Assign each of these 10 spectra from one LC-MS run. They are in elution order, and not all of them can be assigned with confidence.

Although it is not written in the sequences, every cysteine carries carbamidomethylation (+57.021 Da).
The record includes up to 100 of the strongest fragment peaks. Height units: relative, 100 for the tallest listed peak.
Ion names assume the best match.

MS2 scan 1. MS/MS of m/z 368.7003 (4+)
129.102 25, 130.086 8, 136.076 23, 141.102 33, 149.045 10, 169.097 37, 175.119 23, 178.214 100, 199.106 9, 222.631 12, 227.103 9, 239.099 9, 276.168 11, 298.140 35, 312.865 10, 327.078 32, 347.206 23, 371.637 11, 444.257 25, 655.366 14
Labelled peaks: 175.119 [y1+], 222.631 [y4++], 276.168 [y2+], 347.206 [y3+], 444.257 [y4+], 655.366 [b4+]
Candidates: {"KK[GG]HFPEFPATR": "leaning", "K[GG]KHFPEFPATR": "doubtful"}
Organism: Homo sapiens

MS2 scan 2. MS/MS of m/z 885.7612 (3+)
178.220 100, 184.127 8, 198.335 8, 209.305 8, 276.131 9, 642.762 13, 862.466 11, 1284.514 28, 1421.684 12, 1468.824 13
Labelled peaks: 642.762 [y11++], 862.466 [b16-NH3++], 1284.514 [y11+], 1468.824 [b13+]
Candidates: {"ALKPSVK[GG]VYAAEPSNADDCYQSK": "doubtful", "ALK[GG]PSVKVYAAEPSNADDCYQSK": "doubtful"}

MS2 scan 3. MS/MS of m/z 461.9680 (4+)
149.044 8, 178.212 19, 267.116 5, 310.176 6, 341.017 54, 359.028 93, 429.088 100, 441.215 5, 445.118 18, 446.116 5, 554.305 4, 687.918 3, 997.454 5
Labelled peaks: 310.176 [y2+], 441.215 [y3+], 554.305 [y4+], 997.454 [b9+]
Candidates: {"MSGK[GG]HDVGAYMLMYK": "fairly confident"}
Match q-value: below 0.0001 | Organism: Homo sapiens | Stretches of unproven order: M1-A9, Y10-M11, Y14-K15

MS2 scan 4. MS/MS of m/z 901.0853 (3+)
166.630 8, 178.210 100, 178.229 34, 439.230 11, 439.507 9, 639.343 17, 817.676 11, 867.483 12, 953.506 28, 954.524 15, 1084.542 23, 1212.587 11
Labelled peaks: 439.230 [y3+], 639.343 [y5+], 953.506 [y8+], 1084.542 [b9+], 1212.587 [y10+]
Candidates: {"GK[GG]LIEAEDNMNCQMSNITVTYR": "tentative"}

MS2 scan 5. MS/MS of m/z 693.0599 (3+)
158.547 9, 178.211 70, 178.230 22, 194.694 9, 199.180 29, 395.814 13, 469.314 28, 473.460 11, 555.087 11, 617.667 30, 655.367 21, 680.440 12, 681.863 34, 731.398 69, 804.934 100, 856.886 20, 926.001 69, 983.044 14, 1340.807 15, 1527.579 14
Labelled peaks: 199.180 [a2+], 469.314 [b3+], 617.667 [y15+++], 655.367 [y16+++], 681.863 [y12++], 731.398 [y13++], 804.934 [y14++], 926.001 [y15++]
Candidates: {"LLK[GG]FVTSCSRPPLLGFK": "fairly confident"}
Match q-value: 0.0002 | Organism: Homo sapiens | Stretches of unproven order: T6-K17

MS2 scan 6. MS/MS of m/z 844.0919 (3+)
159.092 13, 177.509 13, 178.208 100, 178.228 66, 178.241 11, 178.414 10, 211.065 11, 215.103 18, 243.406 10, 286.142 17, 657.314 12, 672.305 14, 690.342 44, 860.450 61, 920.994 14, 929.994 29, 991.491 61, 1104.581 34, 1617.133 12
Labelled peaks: 159.092 [immonium W], 215.103 [b2+], 286.142 [b3+], 657.314 [b11++], 672.305 [b6+], 690.342 [y7+], 860.450 [y9+], 920.994 [y17-H2O++], 929.994 [y17++], 991.491 [y10+], 1104.581 [y11+]
Candidates: {"VDAAWEPSK[GG]NTLIMGLGTQGAEK": "fairly confident"}
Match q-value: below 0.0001 | Organism: Homo sapiens | Stretches of unproven order: V1-D2, A4-E6, P7-T11, G15-L16, G17-K23

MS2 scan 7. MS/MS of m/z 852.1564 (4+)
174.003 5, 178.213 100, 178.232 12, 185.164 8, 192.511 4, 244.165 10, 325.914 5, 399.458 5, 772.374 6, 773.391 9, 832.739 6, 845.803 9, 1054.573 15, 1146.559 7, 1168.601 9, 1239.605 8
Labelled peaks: 244.165 [y2+], 1054.573 [y8+], 1168.601 [y9+]
Candidates: {"VKPEELESFCEGGMLDSDTLNPDWK[GG]GIPK": "tentative", "VK[GG]PEELESFCEGGMLDSDTLNPDWKGIPK": "doubtful"}

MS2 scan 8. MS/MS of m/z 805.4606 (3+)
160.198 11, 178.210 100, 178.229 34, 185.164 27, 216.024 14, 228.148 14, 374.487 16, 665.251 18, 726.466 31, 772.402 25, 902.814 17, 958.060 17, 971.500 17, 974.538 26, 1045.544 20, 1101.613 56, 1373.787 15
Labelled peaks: 185.164 [a2+], 726.466 [y5+], 958.060 [y16++], 1101.613 [y19++]
Candidates: {"VLSEAAISASLEKFEIPVK[GG]IR": "tentative"}

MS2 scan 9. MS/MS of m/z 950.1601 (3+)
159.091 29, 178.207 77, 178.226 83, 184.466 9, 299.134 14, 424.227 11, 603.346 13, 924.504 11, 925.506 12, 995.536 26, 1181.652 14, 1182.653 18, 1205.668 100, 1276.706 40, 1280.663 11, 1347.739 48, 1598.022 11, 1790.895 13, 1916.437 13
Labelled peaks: 159.091 [immonium W], 299.134 [b3-H2O+], 603.346 [y9++], 924.504 [y6+], 925.506 [y6+ isotope], 995.536 [y7+], 1205.668 [y9+], 1276.706 [y10+], 1347.739 [y11+], 1790.895 [y15+]
Candidates: {"STQSTLQAGLAADAWAAPIAMQIYK[GG]K": "tentative", "STQSTLQAGLAADAWAAPIAMQIYKK[GG]": "doubtful"}

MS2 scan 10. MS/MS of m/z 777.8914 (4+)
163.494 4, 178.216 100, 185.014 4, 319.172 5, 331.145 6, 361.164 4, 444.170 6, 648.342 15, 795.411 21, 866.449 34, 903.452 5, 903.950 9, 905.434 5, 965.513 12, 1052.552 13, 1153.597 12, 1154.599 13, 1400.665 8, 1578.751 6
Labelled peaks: 319.172 [y3+], 331.145 [internal-ICG], 444.170 [b4+], 648.342 [y5+], 795.411 [y6+], 866.449 [y7+], 965.513 [y8+], 1052.552 [y9+], 1153.597 [y10+], 1154.599 [y10+ isotope]
Candidates: {"ADQELLLYSHDNIICGITSVAFSK[GG]SGR": "fairly confident"}
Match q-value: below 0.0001 | Organism: Homo sapiens | Stretches of unproven order: A1-E4, L5-I17, S23-K24, S25-R27

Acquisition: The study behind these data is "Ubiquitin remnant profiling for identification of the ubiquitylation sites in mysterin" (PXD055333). Material from Homo sapiens was analysed. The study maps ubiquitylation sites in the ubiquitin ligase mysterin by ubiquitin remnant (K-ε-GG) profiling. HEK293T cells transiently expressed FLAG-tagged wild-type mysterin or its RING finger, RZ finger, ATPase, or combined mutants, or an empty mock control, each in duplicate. Sample conditions: strain: HEK293T; material: cells; genotype: mysterin ATPase mutant (K2426A/K2775A) overexpression; extract: K-ε-GG ubiquitin remnant peptide enrichment. The protease here was trypsin. Acquisition: HCD on Orbitrap Fusion Lumos.